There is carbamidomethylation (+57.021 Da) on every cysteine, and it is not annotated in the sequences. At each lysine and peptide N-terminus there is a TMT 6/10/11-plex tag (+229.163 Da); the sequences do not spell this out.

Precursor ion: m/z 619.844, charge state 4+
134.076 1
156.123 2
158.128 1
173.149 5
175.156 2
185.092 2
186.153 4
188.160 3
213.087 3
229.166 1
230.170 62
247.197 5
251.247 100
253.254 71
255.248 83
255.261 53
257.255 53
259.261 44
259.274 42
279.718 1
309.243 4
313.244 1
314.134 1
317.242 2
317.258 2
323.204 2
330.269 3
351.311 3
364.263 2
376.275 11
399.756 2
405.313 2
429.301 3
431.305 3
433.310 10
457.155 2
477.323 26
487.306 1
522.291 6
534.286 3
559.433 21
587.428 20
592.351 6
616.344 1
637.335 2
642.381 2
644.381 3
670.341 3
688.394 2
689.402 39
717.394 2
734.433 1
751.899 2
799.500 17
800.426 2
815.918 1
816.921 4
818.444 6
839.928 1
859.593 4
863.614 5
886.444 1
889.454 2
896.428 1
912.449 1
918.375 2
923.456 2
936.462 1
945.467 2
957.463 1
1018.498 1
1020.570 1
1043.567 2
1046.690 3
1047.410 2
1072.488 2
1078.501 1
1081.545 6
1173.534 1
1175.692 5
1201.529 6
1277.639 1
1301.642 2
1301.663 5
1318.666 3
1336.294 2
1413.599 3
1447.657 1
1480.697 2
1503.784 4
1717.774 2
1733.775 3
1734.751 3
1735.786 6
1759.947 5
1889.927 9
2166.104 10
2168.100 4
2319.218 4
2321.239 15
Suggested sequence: KPDEDEEKEPDTK
Conf.: confident, 99%
Mods: only the fixed ones
Formula: C96[13C]16H182N20[15N]4O37
Monoisotopic mass: 2475.3516 Da
Intensity explained: 27%
Bonds covered: 9 of 12
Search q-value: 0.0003
Source protein: Uncharacterized protein (MGAL_10B002257, A0A8B6C2J1)
Taxon: Mytilus galloprovincialis
Measured neutral mass: 2475.347 Da
Ions assigned:
230.170  tag ion
376.275  y1
477.323  y2
522.291  b5^2+
559.433  a1
587.428  b1
592.351  y3
689.402  y4
717.394  y8^2+
799.500  b3
800.426  y5-H2O
818.444  y5
936.462  y12-H2O^2+
945.467  y12^2+
1043.567  b5
1175.692  y6
1301.663  b7
1889.927  y12

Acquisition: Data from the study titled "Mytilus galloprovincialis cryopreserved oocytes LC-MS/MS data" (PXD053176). The sample was obtained from Mytilus galloprovincialis. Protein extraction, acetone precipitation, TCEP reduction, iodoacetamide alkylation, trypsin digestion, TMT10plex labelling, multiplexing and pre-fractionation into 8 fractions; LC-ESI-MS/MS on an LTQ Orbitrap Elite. Protease: trypsin. Source instrument: LTQ Orbitrap Elite.